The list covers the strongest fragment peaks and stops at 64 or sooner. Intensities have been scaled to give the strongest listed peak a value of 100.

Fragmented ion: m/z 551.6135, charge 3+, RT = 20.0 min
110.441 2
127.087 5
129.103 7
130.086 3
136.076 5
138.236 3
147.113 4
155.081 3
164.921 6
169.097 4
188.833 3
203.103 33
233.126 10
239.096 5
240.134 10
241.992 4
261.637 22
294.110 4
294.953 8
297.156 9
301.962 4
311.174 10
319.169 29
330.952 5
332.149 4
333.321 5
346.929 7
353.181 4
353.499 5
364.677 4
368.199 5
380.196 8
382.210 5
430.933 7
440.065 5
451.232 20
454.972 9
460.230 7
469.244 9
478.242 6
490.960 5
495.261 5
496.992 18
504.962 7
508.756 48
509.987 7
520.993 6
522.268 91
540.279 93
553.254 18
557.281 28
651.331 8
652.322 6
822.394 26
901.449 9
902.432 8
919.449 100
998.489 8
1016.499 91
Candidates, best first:
  PAAAATGPPPGNTSSTQK - firm
Elemental formula: C69H113N21O26
Intensity explained: 64%
Backbone bonds with an ion: 10 of 17
Protein: Activity-dependent neuroprotector homeobox protein (ADNP, Q9H2P0)
Protein positions: 428-445
Protein's organism: Homo sapiens
Measured neutral mass: 1651.819 Da
Residues whose order the peaks leave open: P1-A2, T6-G7, G11-N12, T13-Q17
Identified fragments: 919.449 y9+, 540.279 b7+, 522.268 b7-H2O+, 1016.499 y10+, 508.756 y10++, 557.281 y11++, 822.394 y8+, 240.134 b3+, 311.174 b4+, 901.449 y9-H2O+, 998.489 y10-H2O+, 651.331 y6+, 902.432 y9-NH3+, 129.103 y1-H2O+, 460.230 y9++, 127.087 int GP-CO, 382.210 b5+, 169.097 b2+, 353.181 int TGPP, 147.113 y1+, 155.081 int GP, 130.086 y1-NH3+

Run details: The material is from Homo sapiens. Digestion protease: trypsin. These are HCD spectra.